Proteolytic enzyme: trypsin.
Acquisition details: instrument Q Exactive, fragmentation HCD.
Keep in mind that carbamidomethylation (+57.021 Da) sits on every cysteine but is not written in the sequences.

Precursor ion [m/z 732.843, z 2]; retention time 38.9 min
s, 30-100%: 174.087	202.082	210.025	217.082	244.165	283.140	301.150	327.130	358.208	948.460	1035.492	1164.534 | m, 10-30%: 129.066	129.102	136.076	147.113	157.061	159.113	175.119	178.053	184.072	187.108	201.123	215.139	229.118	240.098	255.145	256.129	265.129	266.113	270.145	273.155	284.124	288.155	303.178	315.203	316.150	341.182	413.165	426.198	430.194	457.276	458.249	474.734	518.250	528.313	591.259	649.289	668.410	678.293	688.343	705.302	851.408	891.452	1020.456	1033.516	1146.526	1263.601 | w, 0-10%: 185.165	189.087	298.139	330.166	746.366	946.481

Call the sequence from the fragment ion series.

The uncharged mass of the precursor at m/z 732.843 (2+) is 1463.671 Da.

From the C-terminus, the y series, with water plus one proton (19.018) as its origin:
y1 147.113: +128.095 = K
y2 244.165: +97.052 = P
y3 358.208: +114.043 = N
y4 457.276: +99.068 = V
y5 528.313: +71.037 = A
y6 688.343: +160.030 = C(+57.02)
y7 851.408: +163.065 = Y
y8 948.460: +97.052 = P
y9 1035.492: +87.032 = S
y10 1164.534: +129.042 = E
y11 1263.601: +99.067 = V
The last y ion falls 201.08 short of MH+, which corresponds to a gap, perhaps N + S

b series, read from the N-terminus, beginning at a proton (1.007):
b2 202.082: +201.075 = a gap, perhaps N + S
b3 301.150: +99.068 = V
b4 430.194: +129.044 = E

So far the sequence reads {201.075}VESPYCAVNPK, with masses in place of the unread parts.

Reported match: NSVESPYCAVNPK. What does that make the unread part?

Gap 201.075 -> NS (201.075)
Its calculated mass is 1463.671 Da, and the precursor gives 1463.671.

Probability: 99%
Peak identities: 129.102 [y1-H2O]; 136.076 [Imm-Y]; 147.113 [y1]; 159.113 [internal-SV-CO]; 174.087 [a2]; 184.072 [b2-H2O]; 187.108 [internal-SV]; 189.087 [internal-ES-CO]; 201.123 [internal-VE-CO]; 202.082 [b2]; 217.082 [internal-ES]; 229.118 [internal-VE]; 244.165 [y2]; 273.155 [a3]; 283.140 [b3-H2O]; 284.124 [b3-NH3]; 298.139 [internal-SVE-H2O]; 301.150 [b3]; 316.150 [internal-SVE]; 341.182 [y3-NH3]; 358.208 [y3]; 413.165 [b4-NH3]; 430.194 [b4]; 457.276 [y4]; 474.734 [y8++]; 518.250 [y9++]; 528.313 [y5]; 591.259 [internal-PYCAV]; 688.343 [y6]; 705.302 [internal-PYCAVN]; 851.408 [y7]; 948.460 [y8]; 1035.492 [y9]; 1146.526 [y10-H2O]; 1164.534 [y10]; 1263.601 [y11]